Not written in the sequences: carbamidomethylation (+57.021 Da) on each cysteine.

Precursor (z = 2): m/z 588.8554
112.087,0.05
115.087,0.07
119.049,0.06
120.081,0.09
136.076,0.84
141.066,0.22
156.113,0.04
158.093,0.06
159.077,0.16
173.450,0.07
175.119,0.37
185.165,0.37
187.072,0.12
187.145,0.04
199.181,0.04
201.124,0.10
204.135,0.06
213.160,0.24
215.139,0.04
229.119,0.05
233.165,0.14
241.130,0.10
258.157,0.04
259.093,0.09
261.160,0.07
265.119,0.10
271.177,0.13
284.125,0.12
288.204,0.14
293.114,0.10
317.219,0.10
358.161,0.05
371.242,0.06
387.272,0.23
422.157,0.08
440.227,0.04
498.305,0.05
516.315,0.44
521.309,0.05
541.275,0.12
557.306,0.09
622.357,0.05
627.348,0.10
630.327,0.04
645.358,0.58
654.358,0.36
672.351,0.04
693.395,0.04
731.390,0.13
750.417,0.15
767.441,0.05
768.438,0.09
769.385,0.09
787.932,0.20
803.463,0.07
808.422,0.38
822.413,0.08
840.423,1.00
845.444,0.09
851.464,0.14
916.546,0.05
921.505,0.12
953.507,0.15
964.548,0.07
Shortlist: {"VLLTGATGFLGK": "90%"}
Modifications: none
Formula: C55H93N13O15
Theoretical neutral mass: 1175.6914 Da
Mass error: +4.1 ppm
Share of listed intensity explained: 14%
Taxon: Fusobacterium nucleatum
Order not shown by the fragments: V1-L2, G8-F9, G11-K12
Fragment annotation:
- immonium F, 120.081
- a2, 185.165
- y2, 204.135
- b2, 213.160
- y3, 317.219
- y5, 521.309
- y6, 622.357
- y7, 693.395
- y8, 750.417
- y9, 851.464
- y10, 964.548
Another precursor seems to contribute: ADLTRPADIYEEVIR, 3+, precursor 587.65. Ions: y1 175.119, b2 187.072, y2 288.204, y3 387.272, y4 516.315, b5 557.306, y5 645.358, b6 654.358, y6 808.422, b8 840.423, y7 921.505, b9 953.507

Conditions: Sample organism: Fusobacterium nucleatum subsp. nucleatum ATCC 23726. The sample: strain: ATCC 23726; material: cells; genome: NZ_CP028109.1. Cleavage enzyme: trypsin. The peptide ions were fragmented by HCD; the mass spectrometer was Orbitrap Fusion.